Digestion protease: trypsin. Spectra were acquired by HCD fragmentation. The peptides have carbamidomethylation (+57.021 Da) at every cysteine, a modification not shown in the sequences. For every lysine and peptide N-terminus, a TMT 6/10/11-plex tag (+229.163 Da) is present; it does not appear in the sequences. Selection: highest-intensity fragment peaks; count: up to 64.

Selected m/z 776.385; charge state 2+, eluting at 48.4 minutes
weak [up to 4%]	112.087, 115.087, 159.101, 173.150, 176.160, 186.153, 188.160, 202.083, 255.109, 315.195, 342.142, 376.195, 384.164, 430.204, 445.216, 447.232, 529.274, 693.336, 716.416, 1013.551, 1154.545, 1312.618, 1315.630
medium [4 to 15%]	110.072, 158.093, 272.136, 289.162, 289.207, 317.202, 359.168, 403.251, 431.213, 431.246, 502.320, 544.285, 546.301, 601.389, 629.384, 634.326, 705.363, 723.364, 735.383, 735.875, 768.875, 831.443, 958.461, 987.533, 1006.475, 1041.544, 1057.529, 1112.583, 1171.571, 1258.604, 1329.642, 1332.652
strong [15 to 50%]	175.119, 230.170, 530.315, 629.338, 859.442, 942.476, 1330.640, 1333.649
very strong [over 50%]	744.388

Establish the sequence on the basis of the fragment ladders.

Precursor record: m/z 776.385 | charge 2+ | neutral mass 1550.755 Da.

The y series is read from the C-terminus and starts from water plus a proton (19.018):
y1 175.119: +156.101 = R
y2 289.162: +114.043 = N
y3 376.195: +87.033 = S
y4 447.232: +71.037 = A
y5 546.301: +99.069 = V
y6 693.336: +147.035 = M(+15.99)
Step from the last y ion to MH+: 858.43 = a gap that this step does not resolve

The b ladder begins at 1.007 (a proton) and is read from the N-terminus:
b1 317.202: +316.195 = S with the terminal +229.16
b2 431.246: +114.044 = N
b3 530.315: +99.069 = V
b4 629.384: +99.069 = V
b6 859.442: +230.058 = possibly D + D
b7 1006.475: +147.033 = M(+15.99)

Partial sequence: SNVV<gap 230.058>M[+15.9949]VASNR.

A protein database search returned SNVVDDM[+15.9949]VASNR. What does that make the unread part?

230.058 = DD (calculated 230.054)
Its calculated mass is 1550.756 Da, and the precursor gives 1550.755.

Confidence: 0.99
Peak labels: 112.087 is immonium R-NH3; 158.093 is y1-NH3; 175.119 is y1; 230.170 is tag ion; 272.136 is y2-NH3; 289.162 is y2; 289.207 is a1; 317.202 is b1; 359.168 is y3-NH3; 376.195 is y3; 403.251 is a2; 430.204 is y4-NH3; 431.246 is b2; 447.232 is y4; 502.320 is a3; 529.274 is y5-NH3; 530.315 is b3; 546.301 is y5; 601.389 is a4; 629.338 is y6-CH4SO; 629.384 is b4; 693.336 is y6; 744.388 is parent-CH4SO++; 831.443 is a6; 859.442 is b6; 942.476 is b7-CH4SO; 958.461 is y9-CH4SO; 1006.475 is b7; 1041.544 is b8-CH4SO; 1057.529 is y10-CH4SO; 1112.583 is b9-CH4SO; 1171.571 is y11-CH4SO